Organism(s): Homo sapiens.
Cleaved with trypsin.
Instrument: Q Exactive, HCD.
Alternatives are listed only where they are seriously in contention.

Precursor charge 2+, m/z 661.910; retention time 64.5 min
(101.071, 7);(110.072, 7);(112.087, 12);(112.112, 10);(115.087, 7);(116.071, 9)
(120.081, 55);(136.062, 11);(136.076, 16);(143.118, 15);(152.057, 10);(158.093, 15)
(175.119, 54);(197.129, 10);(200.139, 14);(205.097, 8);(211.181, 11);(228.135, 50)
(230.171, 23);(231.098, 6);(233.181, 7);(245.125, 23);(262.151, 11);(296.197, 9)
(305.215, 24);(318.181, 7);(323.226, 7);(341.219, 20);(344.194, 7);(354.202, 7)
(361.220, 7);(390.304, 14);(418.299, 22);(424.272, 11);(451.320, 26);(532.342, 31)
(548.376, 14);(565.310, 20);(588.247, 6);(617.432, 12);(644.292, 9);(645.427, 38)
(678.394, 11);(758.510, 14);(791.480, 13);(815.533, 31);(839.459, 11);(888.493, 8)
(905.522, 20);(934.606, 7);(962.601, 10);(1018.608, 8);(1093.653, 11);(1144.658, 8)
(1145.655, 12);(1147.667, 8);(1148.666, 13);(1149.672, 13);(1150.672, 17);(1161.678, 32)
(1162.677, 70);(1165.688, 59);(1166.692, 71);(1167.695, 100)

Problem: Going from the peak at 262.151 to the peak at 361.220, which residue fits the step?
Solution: The gap comes to 99.069. The residue that fits is valine (V), residue mass 99.068.

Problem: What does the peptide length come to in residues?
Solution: The peptide is 9 residues long.

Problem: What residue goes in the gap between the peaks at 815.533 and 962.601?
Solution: gap=147.068; residue=phenylalanine (F); residue mass=147.068

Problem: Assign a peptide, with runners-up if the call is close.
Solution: [TMTpro]-LNLIGFVSR [99%]

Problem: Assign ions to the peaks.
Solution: imm. F (120.081), y1+ (175.119), b3+ (645.427), b2+ (532.342), b5+ (815.533), whole tag (305.215), y2-NH3+ (245.125), b1+ (418.299), y8+ (905.522), y5+ (565.310), internal NLI (341.219), y1-NH3+ (158.093), a1+ (390.304), b4+ (758.510), y7+ (791.480), imm. R-NH3 (112.087), a3+ (617.432), y6+ (678.394), y2+ (262.151), b6+ (962.601), y8-NH3+ (888.493), internal IGF (318.181), y3-NH3+ (344.194), y3+ (361.220), a6+ (934.606)

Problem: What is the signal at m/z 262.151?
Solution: Identity of m/z 262.151: y2+ - the last 2 residues (SR), charge 1+.

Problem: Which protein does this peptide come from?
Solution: Biliverdin reductase A (BLVRA, P53004), residues 37 to 45.

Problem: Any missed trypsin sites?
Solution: There are none.